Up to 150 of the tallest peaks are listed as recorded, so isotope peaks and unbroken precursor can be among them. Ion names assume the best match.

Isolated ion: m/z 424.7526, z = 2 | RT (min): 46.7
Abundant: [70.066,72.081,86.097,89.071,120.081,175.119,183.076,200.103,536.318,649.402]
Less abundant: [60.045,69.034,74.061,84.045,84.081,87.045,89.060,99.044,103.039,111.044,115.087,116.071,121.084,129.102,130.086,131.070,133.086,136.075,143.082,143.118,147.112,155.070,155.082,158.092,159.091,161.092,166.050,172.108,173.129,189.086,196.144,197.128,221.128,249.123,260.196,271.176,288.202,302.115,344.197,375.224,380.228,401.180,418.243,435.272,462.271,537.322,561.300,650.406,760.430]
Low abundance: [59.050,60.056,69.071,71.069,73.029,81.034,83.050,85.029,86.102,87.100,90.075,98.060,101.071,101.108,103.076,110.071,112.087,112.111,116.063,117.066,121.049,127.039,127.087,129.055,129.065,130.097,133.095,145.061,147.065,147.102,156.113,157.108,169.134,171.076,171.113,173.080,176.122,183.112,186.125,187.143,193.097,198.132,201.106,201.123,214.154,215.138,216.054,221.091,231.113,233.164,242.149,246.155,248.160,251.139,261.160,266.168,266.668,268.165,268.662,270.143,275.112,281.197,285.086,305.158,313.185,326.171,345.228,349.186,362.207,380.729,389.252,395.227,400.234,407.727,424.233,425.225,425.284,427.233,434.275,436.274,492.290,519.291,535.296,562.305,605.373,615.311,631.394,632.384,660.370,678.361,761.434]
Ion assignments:
ion	m/z
y1	175.119
y2	288.202
y3	435.272
y4	536.318
y4++	268.662
y5	649.402
b2	200.103
b3	313.185
b5	561.300
y1-H2O	157.108
y1-NH3	158.092
y2-NH3	271.176
y3-NH3	418.243
y4-NH3	519.291
y5-H2O	631.394
y6-NH3	760.430
y6-H2O++	380.228
b2-NH3	183.076
a2	172.108
IT-CO internal	187.143
IT-H2O internal	197.128
QI-CO internal	214.154
IT internal	215.138
TF-CO internal	221.128
TF-H2O internal	231.113
FL-CO internal	233.164
QI internal	242.149
TF internal	249.123
FL internal	261.160
ITF-H2O internal	344.197
ITF internal	362.207
Imm-T	74.061
Imm-Q-NH3	84.045
Imm-L/I	86.097
Imm-Q	101.071
Imm-R-NH3	112.087
Imm-F	120.081
Imm-L/I isotope	87.100
Imm-F isotope	121.084
y1 isotope	176.122
IT-H2O internal isotope	198.132
b2 isotope	201.106
y6-H2O++ isotope	380.729
y3 isotope	436.274
y4 isotope	537.322
b5 isotope	562.305
y5 isotope	650.406
y6-NH3 isotope	761.434
Peptide candidates:
1) AQITFLR | very high
Mods: none | Chemical formula: C39H65N11O10 | Error: -1.1 ppm | Backbone bonds with an ion: 5 of 6 | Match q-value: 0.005 | Neutral mass: 847.491 Da | Stretches of unproven order: A1-Q2

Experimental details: The peptides result from digestion with trypsin. Instrument and fragmentation method: Q Exactive, HCD.